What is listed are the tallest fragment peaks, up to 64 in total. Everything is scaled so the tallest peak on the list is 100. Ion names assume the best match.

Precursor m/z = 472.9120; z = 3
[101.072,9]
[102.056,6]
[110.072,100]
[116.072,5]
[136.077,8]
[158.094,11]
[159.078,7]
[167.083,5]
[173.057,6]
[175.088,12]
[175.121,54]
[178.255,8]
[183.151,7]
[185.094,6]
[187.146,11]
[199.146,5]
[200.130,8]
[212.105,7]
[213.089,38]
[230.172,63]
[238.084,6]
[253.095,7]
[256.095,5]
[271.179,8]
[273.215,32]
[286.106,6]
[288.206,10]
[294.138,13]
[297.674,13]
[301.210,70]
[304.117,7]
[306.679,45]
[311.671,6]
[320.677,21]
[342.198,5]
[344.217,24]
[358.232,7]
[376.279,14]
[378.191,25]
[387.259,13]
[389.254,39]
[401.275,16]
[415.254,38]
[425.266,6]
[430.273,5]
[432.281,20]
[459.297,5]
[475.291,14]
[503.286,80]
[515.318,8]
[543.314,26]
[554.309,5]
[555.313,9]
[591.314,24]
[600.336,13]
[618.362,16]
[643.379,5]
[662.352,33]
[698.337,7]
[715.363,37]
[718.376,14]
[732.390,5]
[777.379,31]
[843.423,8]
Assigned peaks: 175.121 is y1 +R | 288.206 is y2 +I | 389.254 is y3 +T | 591.314 is y5 +SD | 662.352 is y6 +A | 777.379 is y7 +D | 301.210 is b1 +(+229.16)-A | 503.286 is b2 +W(+15.99) | 320.677 is b3²⁺ +H | 378.191 is b4²⁺ +D | 158.094 is y1-NH3 | 271.179 is y2-NH3 | 311.671 is b3-H2O²⁺ | 273.215 is a1 | 475.291 is a2 | 159.078 is int AS | 253.095 is int HD | 286.106 is int SDT-H2O | 304.117 is int SDT | 110.072 is H immonium | 230.172 is tag ion
Leading candidate: (+229.16)-AW(+15.99)HDASDTIR - 90%
Modified residues: a TMT 6/10/11-plex tag on the N-terminus and oxidation on W2
Calculated mass: 1415.6996 Da
Intensity explained: 55%
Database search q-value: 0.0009
Taxon: Desulfitobacterium hafniense
Neutral mass: 1415.714 Da
Order not fixed by the main ion series: S6-D7

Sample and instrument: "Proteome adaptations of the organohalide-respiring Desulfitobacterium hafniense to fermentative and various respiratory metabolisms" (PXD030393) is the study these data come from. The sample was sourced from Desulfitobacterium hafniense DCB-2. Proteolysis was carried out with trypsin. The instrument in this experiment was Orbitrap Fusion Lumos; ions were fragmented by HCD.